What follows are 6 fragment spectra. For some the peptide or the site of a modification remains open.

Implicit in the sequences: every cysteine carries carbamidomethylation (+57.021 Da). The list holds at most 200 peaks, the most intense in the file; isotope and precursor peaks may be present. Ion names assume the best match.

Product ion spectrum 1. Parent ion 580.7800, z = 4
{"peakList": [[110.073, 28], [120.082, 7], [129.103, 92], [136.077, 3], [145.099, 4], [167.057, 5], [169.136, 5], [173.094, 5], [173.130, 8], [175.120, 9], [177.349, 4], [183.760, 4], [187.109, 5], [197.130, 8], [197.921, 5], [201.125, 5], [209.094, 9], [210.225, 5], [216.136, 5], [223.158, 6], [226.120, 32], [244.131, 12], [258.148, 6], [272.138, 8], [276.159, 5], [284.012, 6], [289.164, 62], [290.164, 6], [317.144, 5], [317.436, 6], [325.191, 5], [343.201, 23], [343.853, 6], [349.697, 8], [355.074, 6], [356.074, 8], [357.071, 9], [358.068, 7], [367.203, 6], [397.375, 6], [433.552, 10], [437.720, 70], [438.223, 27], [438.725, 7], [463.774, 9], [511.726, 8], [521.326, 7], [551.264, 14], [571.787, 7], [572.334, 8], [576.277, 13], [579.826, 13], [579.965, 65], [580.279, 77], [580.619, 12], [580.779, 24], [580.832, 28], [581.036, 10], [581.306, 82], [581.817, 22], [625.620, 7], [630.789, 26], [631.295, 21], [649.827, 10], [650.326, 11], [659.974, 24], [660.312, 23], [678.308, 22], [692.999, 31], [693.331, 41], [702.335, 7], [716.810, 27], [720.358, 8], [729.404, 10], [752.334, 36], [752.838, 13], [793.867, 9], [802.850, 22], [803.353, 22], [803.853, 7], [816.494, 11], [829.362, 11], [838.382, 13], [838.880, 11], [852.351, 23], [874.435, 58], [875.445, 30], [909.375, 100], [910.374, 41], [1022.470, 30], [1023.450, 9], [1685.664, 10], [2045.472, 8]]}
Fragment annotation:
175.120	y(1)+ +R
289.164	y(2)+ +N
551.264	y(4)+ +FD
852.351	y(7)+ +GED
909.375	y(8)+ +G
1022.470	y(9)+ +L
511.726	y(9)++
630.789	y(11)++ +TH
716.810	y(13)++ +GD
752.334	y(14)++ +A
802.850	y(15)++ +T
838.382	y(16)++ +A
649.827	b(12)++
433.552	b(12)+++
272.138	y(2)-NH3+
829.362	y(16)-H2O++
349.697	b(6)-H2O++
576.277	precursor-H2O++++
580.779	precursor++++
145.099	AT-CO internal
173.094	AT internal
226.120	ATA-H2O internal
244.131	ATA internal
110.073	immonium H
120.082	immonium F
631.295	y(11)++ isotope
650.326	b(12)++ isotope
752.838	y(14)++ isotope
803.353	y(15)++ isotope
803.853	y(15)++ 2nd isotope
838.880	y(16)++ isotope
910.374	y(8)+ isotope
Plausible peptides: {"[Acetyl]-VFEVKATAGDTHLGGEDFDNR": 0.99}
Neutral mass: 2319.091 Da

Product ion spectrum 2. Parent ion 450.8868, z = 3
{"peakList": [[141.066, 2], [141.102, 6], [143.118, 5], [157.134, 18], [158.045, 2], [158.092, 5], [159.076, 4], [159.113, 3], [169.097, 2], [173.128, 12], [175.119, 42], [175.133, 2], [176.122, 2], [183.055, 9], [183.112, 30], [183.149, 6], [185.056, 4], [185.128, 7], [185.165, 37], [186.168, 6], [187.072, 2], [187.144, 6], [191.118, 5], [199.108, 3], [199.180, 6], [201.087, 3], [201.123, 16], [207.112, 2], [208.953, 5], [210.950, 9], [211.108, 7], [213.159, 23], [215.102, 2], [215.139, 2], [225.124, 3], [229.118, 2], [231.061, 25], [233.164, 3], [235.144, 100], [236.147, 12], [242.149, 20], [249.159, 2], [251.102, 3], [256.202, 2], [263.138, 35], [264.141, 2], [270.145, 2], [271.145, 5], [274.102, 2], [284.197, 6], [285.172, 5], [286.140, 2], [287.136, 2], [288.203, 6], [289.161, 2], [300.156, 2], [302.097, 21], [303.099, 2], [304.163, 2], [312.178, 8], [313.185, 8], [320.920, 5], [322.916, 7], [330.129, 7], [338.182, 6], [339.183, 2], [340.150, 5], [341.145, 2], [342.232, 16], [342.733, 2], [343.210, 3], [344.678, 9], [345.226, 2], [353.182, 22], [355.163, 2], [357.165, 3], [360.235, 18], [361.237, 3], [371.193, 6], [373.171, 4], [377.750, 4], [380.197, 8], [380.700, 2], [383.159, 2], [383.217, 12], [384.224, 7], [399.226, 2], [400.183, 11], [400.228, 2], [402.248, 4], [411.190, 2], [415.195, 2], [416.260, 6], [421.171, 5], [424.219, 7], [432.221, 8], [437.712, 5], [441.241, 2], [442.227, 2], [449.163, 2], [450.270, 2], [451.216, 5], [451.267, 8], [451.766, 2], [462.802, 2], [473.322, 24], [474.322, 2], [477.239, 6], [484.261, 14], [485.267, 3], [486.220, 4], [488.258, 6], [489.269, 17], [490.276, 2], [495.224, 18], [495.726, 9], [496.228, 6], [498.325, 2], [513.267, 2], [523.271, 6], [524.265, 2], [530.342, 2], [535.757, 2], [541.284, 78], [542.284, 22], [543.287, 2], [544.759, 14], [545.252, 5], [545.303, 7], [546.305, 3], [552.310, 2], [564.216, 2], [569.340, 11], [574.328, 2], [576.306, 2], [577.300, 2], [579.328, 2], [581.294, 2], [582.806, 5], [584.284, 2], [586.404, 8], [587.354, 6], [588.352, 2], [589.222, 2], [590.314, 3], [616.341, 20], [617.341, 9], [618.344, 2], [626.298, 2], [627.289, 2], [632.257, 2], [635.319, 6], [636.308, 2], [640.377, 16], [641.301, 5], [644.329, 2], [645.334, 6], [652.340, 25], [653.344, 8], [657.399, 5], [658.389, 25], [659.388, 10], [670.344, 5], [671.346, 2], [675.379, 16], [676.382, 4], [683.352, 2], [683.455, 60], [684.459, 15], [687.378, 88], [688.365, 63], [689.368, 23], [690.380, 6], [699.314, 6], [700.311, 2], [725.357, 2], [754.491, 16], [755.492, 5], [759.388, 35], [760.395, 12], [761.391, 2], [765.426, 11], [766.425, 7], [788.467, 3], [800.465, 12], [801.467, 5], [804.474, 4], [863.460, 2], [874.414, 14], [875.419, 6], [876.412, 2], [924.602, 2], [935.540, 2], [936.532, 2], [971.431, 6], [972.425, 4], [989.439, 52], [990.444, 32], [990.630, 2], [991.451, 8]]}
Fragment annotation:
175.119	y(1)+ +R
312.178	y(2)+ +H
383.217	y(3)+ +A
484.261	y(4)+ +T
541.284	y(5)+ +G
271.145	y(5)++
344.678	y(6)++ +F
759.388	y(7)+ +A
380.197	y(7)++
874.414	y(8)+ +D
437.712	y(8)++
989.439	y(9)+ +N[Deamidated]
495.224	y(9)++
544.759	y(10)++ +V
263.138	b(2)+ +VY
477.239	b(4)+ +VN[Deamidated]
158.092	y(1)-NH3+
523.271	y(5)-H2O+
670.344	y(6)-H2O+
371.193	y(7)-H2O++
971.431	y(9)-H2O+
486.220	y(9)-H2O++
535.757	y(10)-H2O++
235.144	a(2)+
302.097	N[Deamidated]DA internal
330.129	VN[Deamidated]D internal
449.163	N[Deamidated]DAF internal
176.122	y(1)+ isotope
236.147	a(2)+ isotope
264.141	b(2)+ isotope
303.099	N[Deamidated]DA internal isotope
380.700	y(7)++ isotope
485.267	y(4)+ isotope
495.726	y(9)++ isotope
496.228	y(9)++ 2nd isotope
542.284	y(5)+ isotope
543.287	y(5)+ 2nd isotope
671.346	y(6)-H2O+ isotope
760.395	y(7)+ isotope
875.419	y(8)+ isotope
990.444	y(9)+ isotope
991.451	y(9)+ 2nd isotope
Plausible peptides: {"VYVN[Deamidated]DAFGTAHR": 0.99}
Neutral mass: 1349.639 Da

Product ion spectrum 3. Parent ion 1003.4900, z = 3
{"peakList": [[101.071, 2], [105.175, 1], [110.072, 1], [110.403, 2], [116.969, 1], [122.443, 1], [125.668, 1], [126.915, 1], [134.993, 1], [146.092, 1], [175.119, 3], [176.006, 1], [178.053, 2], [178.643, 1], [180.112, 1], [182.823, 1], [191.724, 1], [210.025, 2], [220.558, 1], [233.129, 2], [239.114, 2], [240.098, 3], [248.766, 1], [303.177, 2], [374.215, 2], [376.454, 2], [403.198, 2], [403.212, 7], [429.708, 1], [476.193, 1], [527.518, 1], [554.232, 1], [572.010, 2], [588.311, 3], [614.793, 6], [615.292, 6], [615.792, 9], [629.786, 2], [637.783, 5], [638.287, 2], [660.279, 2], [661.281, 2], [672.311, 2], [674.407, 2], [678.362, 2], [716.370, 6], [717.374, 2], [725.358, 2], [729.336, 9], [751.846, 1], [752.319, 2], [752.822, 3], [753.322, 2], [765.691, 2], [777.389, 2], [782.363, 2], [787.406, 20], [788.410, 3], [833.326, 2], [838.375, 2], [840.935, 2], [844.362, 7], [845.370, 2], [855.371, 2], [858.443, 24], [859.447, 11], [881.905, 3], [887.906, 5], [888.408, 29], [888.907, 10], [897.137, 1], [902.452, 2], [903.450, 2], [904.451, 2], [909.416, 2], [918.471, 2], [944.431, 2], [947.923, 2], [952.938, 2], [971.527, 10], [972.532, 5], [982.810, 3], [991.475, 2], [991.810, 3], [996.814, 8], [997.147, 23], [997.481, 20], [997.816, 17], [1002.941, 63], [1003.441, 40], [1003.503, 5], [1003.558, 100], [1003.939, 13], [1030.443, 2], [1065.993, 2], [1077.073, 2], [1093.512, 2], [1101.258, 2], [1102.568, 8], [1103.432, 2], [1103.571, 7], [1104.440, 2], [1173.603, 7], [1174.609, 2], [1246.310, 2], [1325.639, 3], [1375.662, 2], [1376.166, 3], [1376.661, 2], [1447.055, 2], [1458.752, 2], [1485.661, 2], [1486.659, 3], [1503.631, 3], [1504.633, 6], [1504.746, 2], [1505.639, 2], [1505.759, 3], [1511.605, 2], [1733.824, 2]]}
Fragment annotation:
175.119	y(1)+ +R
303.177	y(2)+ +Q
374.215	y(3)+ +A
588.311	y(5)+ +DV
716.370	y(6)+ +Q
787.406	y(7)+ +A
858.443	y(8)+ +A
971.527	y(9)+ +L
1102.568	y(10)+ +M
1173.603	y(11)+ +A
1504.746	y(14)+ +PYA
952.938	y(18)-H2O++
240.098	b(3)-H2O+
403.198	PYAA internal
101.071	immonium Q
717.374	y(6)+ isotope
788.410	y(7)+ isotope
859.447	y(8)+ isotope
972.532	y(9)+ isotope
1103.571	y(10)+ isotope
1174.609	y(11)+ isotope
1505.759	y(14)+ isotope
Plausible peptides: {"[Acetyl]-TGGMKVKADRDESSPYAAMLAAQDVAQR": 0.90}
Protein match: Small ribosomal subunit protein uS11 (RPS14, P62263)
Neutral mass: 3007.448 Da

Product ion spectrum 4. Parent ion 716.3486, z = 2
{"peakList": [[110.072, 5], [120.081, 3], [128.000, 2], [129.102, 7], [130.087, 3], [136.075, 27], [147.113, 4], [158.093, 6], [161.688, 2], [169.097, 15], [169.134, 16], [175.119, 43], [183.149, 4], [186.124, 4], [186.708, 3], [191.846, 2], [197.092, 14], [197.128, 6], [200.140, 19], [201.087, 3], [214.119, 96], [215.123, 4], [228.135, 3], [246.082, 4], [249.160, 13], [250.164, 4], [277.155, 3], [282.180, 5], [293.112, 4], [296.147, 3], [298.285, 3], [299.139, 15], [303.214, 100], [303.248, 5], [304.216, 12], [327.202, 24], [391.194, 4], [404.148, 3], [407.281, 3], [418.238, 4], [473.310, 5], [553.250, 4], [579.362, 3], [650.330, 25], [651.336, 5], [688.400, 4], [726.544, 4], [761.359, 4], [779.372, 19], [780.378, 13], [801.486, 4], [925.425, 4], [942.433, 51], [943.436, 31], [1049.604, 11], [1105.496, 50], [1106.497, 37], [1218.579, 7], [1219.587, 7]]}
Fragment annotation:
175.119	y(1)+ +R
303.214	y(2)+ +K
418.238	y(3)+ +D
650.330	y(5)+ +TM
779.372	y(6)+ +E
942.433	y(7)+ +Y
1105.496	y(8)+ +Y
553.250	y(8)++
1218.579	y(9)+ +I
214.119	b(2)+ +VN
327.202	b(3)+ +I
158.093	y(1)-NH3+
761.359	y(6)-H2O+
197.092	b(2)-NH3+
186.124	a(2)+
200.140	NI-CO internal
228.135	NI internal
249.160	IY-CO internal
277.155	IY internal
293.112	YE internal
391.194	NIY internal
136.075	immonium Y
215.123	b(2)+ isotope
250.164	IY-CO internal isotope
304.216	y(2)+ isotope
651.336	y(5)+ isotope
780.378	y(6)+ isotope
943.436	y(7)+ isotope
1106.497	y(8)+ isotope
1219.587	y(9)+ isotope
Plausible peptides: {"VNIYYETMDKR": 0.99}
Protein match: NTF2-related export protein 2 (NXT2, Q9NPJ8)
Neutral mass: 1430.683 Da

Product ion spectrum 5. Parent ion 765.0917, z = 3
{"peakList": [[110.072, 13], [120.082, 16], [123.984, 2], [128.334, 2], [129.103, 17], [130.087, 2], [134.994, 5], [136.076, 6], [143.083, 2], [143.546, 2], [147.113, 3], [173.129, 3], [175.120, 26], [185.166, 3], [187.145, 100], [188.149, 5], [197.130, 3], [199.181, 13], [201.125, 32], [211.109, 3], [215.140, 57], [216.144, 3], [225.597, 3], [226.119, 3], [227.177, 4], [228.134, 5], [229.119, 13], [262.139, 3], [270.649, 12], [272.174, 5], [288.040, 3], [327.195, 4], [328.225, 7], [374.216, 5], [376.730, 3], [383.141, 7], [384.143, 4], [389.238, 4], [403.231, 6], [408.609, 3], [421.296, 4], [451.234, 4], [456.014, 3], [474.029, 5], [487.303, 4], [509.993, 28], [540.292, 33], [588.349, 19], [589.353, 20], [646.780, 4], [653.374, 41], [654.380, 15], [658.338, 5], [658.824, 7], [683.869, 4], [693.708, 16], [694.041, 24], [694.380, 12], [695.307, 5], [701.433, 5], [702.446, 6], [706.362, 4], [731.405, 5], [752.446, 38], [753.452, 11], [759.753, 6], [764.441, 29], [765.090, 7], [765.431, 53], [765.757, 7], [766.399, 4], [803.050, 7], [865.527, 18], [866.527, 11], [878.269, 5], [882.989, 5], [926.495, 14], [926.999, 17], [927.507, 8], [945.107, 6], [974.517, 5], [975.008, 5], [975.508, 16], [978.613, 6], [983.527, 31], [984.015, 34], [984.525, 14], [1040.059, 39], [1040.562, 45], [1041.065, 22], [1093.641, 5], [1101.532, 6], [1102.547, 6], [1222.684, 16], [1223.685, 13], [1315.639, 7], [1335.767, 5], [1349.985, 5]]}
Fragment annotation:
175.120	y(1)+ +R
403.231	y(3)+ +LD
540.292	y(4)+ +H
270.649	y(4)++
653.374	y(5)+ +L
327.195	y(5)++
752.446	y(6)+ +V
376.730	y(6)++
865.527	y(7)+ +L
978.613	y(8)+ +I
1093.641	y(9)+ +D
1222.684	y(10)+ +E
1335.767	y(11)+ +I
882.989	y(15)++
926.495	y(16)++ +S
983.527	y(17)++ +N
1040.059	y(18)++ +L
693.708	y(18)+++
731.405	y(19)+++ +I
215.140	b(2)+ +TI
328.225	b(3)+ +L
1315.639	b(12)+
262.139	y(4)-NH3++
974.517	y(17)-H2O++
197.130	b(2)-H2O+
706.362	b(13)-NH3++
187.145	a(2)+
765.090	precursor+++
199.181	IL-CO internal
201.125	DI-CO internal
227.177	IL internal
228.134	LN internal
229.119	DI internal
110.072	immonium H
188.149	a(2)+ isotope
216.144	b(2)+ isotope
654.380	y(5)+ isotope
694.041	y(18)+++ isotope
694.380	y(18)+++ 2nd isotope
753.452	y(6)+ isotope
866.527	y(7)+ isotope
926.999	y(16)++ isotope
927.507	y(16)++ 2nd isotope
1040.562	y(18)++ isotope
1041.065	y(18)++ 2nd isotope
1223.685	y(10)+ isotope
Plausible peptides: {"TILNSGEDKIEDILVLHLDR": 0.99}
Protein match: Inositol polyphosphate 5-phosphatase OCRL (OCRL, Q01968)
Neutral mass: 2292.253 Da

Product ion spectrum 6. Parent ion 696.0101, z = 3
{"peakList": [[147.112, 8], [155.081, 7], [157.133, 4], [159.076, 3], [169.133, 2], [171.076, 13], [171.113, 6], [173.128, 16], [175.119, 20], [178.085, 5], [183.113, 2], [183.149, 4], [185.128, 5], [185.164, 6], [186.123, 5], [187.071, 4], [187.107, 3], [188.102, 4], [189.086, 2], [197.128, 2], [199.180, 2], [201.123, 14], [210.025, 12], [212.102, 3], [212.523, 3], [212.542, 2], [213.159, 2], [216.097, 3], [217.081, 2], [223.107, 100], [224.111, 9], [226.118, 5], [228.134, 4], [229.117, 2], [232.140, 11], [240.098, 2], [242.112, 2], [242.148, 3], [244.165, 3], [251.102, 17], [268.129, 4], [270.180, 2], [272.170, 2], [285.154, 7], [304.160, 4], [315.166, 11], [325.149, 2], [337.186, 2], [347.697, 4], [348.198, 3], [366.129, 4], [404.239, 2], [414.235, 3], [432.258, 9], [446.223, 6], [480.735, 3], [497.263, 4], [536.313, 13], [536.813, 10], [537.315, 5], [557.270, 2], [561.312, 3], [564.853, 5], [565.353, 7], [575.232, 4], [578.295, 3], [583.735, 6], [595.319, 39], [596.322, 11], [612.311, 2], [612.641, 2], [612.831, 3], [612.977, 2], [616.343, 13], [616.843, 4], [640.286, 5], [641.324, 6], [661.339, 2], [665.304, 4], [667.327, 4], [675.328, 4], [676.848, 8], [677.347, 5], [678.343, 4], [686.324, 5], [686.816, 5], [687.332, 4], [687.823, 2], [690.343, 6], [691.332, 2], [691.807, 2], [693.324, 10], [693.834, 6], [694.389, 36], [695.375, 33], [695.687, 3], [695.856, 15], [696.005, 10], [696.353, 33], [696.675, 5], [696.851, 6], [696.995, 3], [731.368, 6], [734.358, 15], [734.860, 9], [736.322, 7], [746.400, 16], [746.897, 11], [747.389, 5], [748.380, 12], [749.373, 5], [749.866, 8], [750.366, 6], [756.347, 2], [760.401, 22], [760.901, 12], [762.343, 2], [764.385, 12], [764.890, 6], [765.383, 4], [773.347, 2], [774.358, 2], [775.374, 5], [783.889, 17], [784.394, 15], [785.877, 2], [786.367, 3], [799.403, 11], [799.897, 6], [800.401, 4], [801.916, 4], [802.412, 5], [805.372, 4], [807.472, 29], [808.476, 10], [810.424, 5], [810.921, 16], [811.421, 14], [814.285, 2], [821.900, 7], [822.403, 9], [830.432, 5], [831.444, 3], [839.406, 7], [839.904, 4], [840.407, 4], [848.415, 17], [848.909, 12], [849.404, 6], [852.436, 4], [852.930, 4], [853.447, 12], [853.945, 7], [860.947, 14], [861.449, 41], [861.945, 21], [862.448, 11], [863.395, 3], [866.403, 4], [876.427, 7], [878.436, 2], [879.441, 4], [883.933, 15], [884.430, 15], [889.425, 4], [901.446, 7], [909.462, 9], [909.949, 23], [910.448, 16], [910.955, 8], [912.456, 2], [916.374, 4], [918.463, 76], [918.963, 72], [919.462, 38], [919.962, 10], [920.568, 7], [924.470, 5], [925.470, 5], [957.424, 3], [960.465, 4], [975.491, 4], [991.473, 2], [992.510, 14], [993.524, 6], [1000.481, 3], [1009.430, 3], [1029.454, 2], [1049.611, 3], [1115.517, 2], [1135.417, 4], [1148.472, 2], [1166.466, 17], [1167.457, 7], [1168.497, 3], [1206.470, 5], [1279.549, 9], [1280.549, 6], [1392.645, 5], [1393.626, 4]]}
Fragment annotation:
175.119	y(1)+ +R
304.160	y(2)+ +E
432.258	y(3)+ +K
595.319	y(4)+ +Y
694.389	y(5)+ +V
347.697	y(5)++
807.472	y(6)+ +L
404.239	y(6)++
920.568	y(7)+ +L
1049.611	y(8)+ +E
746.400	y(12)++
810.424	y(13)++ +Q
860.947	y(14)++ +T
918.463	y(15)++ +N[Deamidated]
251.102	b(2)+ +SY
366.129	b(3)+ +N[Deamidated]
1166.466	b(10)+
583.735	b(10)++
1279.549	b(11)+ +L
640.286	b(11)++
1392.645	b(12)+ +L
578.295	y(4)-NH3+
801.916	y(13)-NH3++
852.436	y(14)-NH3++
909.462	y(15)-H2O++
909.949	y(15)-NH3++
991.473	y(16)-NH3++
1148.472	b(10)-H2O+
575.232	b(10)-NH3++
223.107	a(2)+
690.343	precursor-NH3+++
696.005	precursor+++
185.164	LV-CO internal
189.086	N[Deamidated]T-CO internal
213.159	LV internal
217.081	N[Deamidated]T internal
224.111	a(2)+ isotope
348.198	y(5)++ isotope
596.322	y(4)+ isotope
746.897	y(12)++ isotope
802.412	y(13)-NH3++ isotope
808.476	y(6)+ isotope
852.930	y(14)-NH3++ isotope
910.448	y(15)-NH3++ isotope
910.955	y(15)-NH3++ 2nd isotope
918.963	y(15)++ isotope
919.462	y(15)++ 2nd isotope
919.962	y(15)++ 3rd isotope
1280.549	b(11)+ isotope
Plausible peptides: {"SYN[Deamidated]TQGRDNELLVYKER": 0.80, "SYNTQ[Deamidated]GRDNELLVYKER": 0.20}
These differ only in where the modification sits.
Protein match: Serum amyloid P-component (APCS, P02743)
Neutral mass: 2085.008 Da

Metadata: The analysed material came from Homo sapiens. Fragmentation was carried out by HCD.